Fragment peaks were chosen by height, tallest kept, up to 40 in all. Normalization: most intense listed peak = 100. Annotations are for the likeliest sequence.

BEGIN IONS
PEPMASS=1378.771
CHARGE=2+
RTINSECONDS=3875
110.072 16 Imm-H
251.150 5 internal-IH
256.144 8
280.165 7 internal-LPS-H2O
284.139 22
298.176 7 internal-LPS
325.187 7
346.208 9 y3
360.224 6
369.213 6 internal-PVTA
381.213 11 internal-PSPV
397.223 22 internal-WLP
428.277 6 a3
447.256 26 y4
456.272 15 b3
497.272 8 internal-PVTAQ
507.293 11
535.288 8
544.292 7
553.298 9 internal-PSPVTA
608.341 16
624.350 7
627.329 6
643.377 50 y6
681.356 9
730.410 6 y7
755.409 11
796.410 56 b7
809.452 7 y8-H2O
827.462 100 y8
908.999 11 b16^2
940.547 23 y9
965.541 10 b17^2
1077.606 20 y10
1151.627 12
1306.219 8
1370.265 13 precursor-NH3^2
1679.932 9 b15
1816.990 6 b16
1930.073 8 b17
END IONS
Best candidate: RWLPAGDALLQMITIHLPSPVTAQK
Match confidence: 90%
Monoisotopic mass: 2755.5207 Da
Explained intensity: 77%
Organism: Homo sapiens
Neutral mass: 2755.527 Da
Order not shown by the fragments: R1-L3, P4-D7, A8-I15, P20-V21, A23-K25

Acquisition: Sample species: Homo sapiens. The sample: strain: HEK293; material: cells; method: SILAC labelling; fraction: 14. The peptides come from proteins digested with trypsin. The spectra were recorded with HCD fragmentation.